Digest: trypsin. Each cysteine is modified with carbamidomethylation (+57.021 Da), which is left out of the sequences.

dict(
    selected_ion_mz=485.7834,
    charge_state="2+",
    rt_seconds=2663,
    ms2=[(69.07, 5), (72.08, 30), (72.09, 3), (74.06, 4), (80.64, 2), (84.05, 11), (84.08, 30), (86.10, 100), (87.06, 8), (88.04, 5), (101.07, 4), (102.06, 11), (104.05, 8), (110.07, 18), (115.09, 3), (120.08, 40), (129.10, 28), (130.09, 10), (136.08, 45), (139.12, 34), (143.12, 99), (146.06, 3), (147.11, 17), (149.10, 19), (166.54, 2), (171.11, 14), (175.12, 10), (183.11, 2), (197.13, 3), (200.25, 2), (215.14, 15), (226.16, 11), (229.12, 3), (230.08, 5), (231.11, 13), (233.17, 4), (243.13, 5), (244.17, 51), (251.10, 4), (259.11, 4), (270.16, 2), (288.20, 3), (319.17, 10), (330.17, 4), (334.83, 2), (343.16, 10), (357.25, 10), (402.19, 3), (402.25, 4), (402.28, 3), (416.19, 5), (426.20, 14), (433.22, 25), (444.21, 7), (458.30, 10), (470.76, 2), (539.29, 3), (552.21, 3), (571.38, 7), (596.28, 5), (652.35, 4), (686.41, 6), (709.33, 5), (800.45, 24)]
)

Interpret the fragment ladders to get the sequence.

Precursor (2+) at m/z 485.7834: neutral mass 969.552 Da.

y series (read from the C-terminus; start 19.018, water plus a proton):
y1 147.11: +128.09 = K
y2 244.17: +97.06 = P
y3 357.25: +113.08 = L/I
y4 458.30: +101.05 = T
y5 571.38: +113.08 = L/I
y6 686.41: +115.03 = D
y7 800.45: +114.04 = N
How far from the last y ion to MH+? 170.11 = a mass that would fit A + V, or G + L/I

What the steps support is [170.11 Da]NDLTLPK; they leave the rest open. Each L may be isoleucine.

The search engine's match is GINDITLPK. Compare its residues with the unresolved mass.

Gap 170.11 -> GI (170.106)
The whole peptide comes to 969.549 Da, against 969.552 measured.

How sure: 0.99
Labelled peaks:
m/z 74.06: imm(T)
m/z 84.08: imm(K-NH3)
m/z 86.10: imm(L/I)
m/z 87.06: imm(N)
m/z 88.04: imm(D)
m/z 129.10: y1-H2O
m/z 130.09: y1-NH3
m/z 143.12: a2
m/z 147.11: y1
m/z 171.11: b2
m/z 197.13: internal IT-H2O
m/z 215.14: internal IT
m/z 226.16: y2-H2O
m/z 229.12: internal DI
m/z 230.08: internal ND
m/z 244.17: y2
m/z 330.17: internal DIT
m/z 343.16: internal IND
m/z 357.25: y3
m/z 444.21: internal NDIT
m/z 458.30: y4
m/z 571.38: y5
m/z 686.41: y6
m/z 800.45: y7